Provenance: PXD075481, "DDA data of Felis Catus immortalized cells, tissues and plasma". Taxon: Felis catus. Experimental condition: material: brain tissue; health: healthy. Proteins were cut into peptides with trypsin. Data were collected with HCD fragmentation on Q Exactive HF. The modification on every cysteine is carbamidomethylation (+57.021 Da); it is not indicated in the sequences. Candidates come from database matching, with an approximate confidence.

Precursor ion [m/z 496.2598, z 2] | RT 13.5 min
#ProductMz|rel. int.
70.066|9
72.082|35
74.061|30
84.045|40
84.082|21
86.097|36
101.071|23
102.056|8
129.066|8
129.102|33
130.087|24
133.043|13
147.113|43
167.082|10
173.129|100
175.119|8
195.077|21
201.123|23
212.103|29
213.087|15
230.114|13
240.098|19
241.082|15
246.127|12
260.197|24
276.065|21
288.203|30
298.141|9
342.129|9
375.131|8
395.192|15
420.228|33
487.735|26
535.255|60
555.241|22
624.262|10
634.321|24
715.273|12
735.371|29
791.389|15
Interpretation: TVESATDIR (65%)
Precursor neutral mass: 990.505 Da
Marked peaks: 173.13: a2, 84.05: Imm-E-H2O, 86.10: Imm-L/I, 72.08: Imm-V, 74.06: a1, 288.20: y2, 487.74: precursor-NH3++, 201.12: b2, 791.39: y7, 102.06: Imm-E, 175.12: y1
Likely also present: QETVDCLK, charge 2, m/z 496.74; its peaks: 147.11: y1, 260.20: y2, 420.23: y3, 535.26: y4, 634.32: y5, 735.37: y6